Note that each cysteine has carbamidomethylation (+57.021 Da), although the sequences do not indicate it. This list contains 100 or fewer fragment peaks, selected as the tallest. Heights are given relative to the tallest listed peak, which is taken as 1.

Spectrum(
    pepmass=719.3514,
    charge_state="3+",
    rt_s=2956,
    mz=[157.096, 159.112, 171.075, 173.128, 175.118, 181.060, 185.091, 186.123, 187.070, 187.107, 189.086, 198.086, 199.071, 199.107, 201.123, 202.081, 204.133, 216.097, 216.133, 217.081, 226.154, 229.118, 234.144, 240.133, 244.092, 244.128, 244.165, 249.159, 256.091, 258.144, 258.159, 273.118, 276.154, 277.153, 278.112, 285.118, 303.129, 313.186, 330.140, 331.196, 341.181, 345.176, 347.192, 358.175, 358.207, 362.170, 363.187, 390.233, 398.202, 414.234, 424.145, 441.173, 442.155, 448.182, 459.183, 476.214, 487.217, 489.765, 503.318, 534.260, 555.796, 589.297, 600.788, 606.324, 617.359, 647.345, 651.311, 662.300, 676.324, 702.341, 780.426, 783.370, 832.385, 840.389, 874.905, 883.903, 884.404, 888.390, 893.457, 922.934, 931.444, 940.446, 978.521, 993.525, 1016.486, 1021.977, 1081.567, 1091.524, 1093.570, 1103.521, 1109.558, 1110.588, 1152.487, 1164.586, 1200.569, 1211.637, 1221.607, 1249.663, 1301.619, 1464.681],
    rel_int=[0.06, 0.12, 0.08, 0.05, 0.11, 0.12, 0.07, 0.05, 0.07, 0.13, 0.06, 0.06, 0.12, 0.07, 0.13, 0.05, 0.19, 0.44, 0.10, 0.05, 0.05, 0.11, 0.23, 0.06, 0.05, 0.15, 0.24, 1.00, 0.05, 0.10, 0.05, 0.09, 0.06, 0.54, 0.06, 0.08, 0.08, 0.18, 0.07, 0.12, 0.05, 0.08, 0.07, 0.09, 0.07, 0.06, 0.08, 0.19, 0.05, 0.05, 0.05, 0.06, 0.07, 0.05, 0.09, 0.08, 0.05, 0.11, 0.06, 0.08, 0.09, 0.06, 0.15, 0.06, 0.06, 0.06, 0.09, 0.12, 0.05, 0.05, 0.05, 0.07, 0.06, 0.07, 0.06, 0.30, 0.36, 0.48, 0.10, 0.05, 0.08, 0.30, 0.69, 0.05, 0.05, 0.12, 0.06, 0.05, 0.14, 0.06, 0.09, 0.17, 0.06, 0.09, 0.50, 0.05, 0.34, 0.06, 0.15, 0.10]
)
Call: IYISNTYTPSKPEGEEAEK, probability 99%
PTMs: none | Theoretical neutral mass: 2155.0321 Da | Intensity explained: 44% | Protein match: SWI/SNF related BAF chromatin remodeling complex subunit D2 (SMARCD2, A0A671UHL1) | Measured neutral mass: 2155.032 Da | Order taken from the database: P12-E13, G14-E16, E18-K19
Peak identities:
a2	249.159
b2	277.153
y11	1200.569
y8	888.390
y16(2+)+i	884.404
y16(2+)	883.903
y17(2+)	940.446
b3	390.233
internal PSK	313.186
y12	1301.619
y11(2+)	600.788
y18(2+)	1021.977
y6	662.300
y2-H2O	258.144
y13	1464.681
y12(2+)	651.311
internal SNT-H2O	285.118
y17-H2O(2+)	931.444
internal SNT	303.129
y15(2+)	840.389
y3	347.192
y14(2+)	783.370
y16-H2O(2+)	874.905
internal YTP	362.170
y2	276.154
b15-NH3(2+)	832.385
y10	1103.521
internal TPSK	414.234
y9	1016.486

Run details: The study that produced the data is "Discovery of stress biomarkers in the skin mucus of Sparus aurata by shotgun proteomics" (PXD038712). Organism(s): Sparus aurata. Recorded for this sample: material: skin mucus; treatment: hypoxia. Digestion of the proteins employed trypsin. The instrument used was Q Exactive.